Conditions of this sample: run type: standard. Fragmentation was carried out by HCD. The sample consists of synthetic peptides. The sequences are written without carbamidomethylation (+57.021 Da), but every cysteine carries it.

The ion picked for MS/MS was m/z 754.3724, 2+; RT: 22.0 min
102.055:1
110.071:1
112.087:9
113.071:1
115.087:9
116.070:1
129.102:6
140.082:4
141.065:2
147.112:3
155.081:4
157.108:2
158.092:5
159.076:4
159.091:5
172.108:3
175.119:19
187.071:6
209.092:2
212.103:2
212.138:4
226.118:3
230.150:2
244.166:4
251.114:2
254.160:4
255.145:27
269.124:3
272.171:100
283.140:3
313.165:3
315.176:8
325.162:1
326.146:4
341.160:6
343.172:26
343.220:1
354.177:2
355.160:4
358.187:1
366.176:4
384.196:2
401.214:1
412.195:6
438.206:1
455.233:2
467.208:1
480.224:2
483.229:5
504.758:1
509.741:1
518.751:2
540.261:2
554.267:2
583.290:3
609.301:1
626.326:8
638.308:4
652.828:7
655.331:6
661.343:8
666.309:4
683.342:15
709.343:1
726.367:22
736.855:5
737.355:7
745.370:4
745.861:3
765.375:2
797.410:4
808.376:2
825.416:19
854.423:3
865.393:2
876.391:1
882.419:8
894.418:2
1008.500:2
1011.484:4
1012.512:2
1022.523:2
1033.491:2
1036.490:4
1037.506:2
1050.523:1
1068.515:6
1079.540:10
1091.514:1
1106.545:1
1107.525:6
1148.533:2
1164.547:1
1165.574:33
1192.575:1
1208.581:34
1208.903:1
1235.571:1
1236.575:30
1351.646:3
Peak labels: 175.119 (y1); 272.171 (y2); 401.214 (y3); 626.326 (y6); 683.342 (y7); 1068.515 (y11); 1165.574 (y12); 583.290 (y12 2+); 661.343 (y13 2+); 187.071 (b2); 343.172 (b3); 882.419 (b9); 1036.490 (b11); 518.751 (b11 2+); 1107.525 (b12); 554.267 (b12 2+); 1236.575 (b13); 157.108 (y1-H2O); 158.092 (y1-NH3); 254.160 (y2-H2O); 255.145 (y2-NH3); 609.301 (y6-NH3); 737.355 (y8-NH3); 652.828 (y13-NH3 2+); 325.162 (b3-H2O); 326.146 (b3-NH3); 480.224 (b5-NH3); 808.376 (b8-NH3); 865.393 (b9-NH3); 509.741 (b11-H2O 2+); 159.076 (a2); 315.176 (a3); 854.423 (a9); 1008.500 (a11); 1079.540 (a12); 1208.581 (a13); 745.370 (precursor-H2O 2+); 745.861 (precursor-NH3 2+); 155.081 (internal PG); 212.103 (internal GPG); 226.118 (internal AGP); 283.140 (internal AGPG); 341.160 (internal PGW); 355.160 (internal PGAE); 412.195 (internal PGWA); 102.055 (imm. E); 112.087 (imm. R-NH3); 159.091 (imm. W)
Candidates:
* GERPGWAAGPGAEPR (99%)
Formula: C65H98N22O20 | Monoisotopic mass: 1506.7328 Da | Mass error: -1.7 ppm | Explained intensity: 73% | Measured neutral mass: 1506.730 Da | Stretches of unproven order: G1-E2, G5-A8, P10-G11